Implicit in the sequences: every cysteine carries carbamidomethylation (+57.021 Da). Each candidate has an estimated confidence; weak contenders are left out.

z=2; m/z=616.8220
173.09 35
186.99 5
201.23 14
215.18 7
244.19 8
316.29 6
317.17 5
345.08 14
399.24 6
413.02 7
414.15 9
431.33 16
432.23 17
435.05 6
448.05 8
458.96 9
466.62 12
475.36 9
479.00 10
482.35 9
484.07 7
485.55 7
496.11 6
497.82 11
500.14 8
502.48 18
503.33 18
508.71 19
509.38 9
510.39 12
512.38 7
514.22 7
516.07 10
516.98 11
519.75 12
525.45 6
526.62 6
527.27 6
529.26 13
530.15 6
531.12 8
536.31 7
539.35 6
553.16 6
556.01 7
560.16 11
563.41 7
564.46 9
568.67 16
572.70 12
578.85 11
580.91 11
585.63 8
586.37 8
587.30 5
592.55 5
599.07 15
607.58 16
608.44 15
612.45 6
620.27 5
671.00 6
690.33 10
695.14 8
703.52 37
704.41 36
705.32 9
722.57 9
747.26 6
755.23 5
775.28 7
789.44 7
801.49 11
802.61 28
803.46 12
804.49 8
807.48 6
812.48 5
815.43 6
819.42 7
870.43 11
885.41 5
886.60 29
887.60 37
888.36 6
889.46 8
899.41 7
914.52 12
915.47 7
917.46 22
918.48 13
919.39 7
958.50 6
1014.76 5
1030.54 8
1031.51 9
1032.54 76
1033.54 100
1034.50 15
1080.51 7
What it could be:
  SLDDVSLASTPK (confidence 0.99)
PTMs: none; Molecular formula: C52H89N13O21; Precursor error: -0.1 ppm; Protein match: Nucleoprotein TPR (TPR, P12270); Protein positions: 632-643; Peptide ends: one end was not made by the enzyme
Fragment matches: [(1032.54, "y10"), (703.52, "y7"), (173.09, "a2"), (802.61, "y8"), (917.46, "y9"), (432.23, "y4"), (431.33, "b4"), (345.08, "y3"), (201.23, "b2"), (918.48, "y9 13C"), (803.46, "y8 13C"), (516.98, "y10^2"), (870.43, "b9-18"), (801.49, "b8"), (244.19, "y2"), (512.38, "b5-18"), (316.29, "b3")]

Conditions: The sample derives from Homo sapiens. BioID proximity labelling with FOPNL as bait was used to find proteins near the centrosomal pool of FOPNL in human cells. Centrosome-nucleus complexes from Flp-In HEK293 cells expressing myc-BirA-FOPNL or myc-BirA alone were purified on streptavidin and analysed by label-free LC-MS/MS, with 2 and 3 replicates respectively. Experimental condition: strain: HEK293 Flp-In T-REx; material: centrosome-nucleus complexes; extract: streptavidin pull-down (BioID). The sample was digested using trypsin. The instrument in this experiment was Orbitrap Fusion; ions were fragmented by CID. Fragment masses are of low resolution, good to about 0.5 m/z.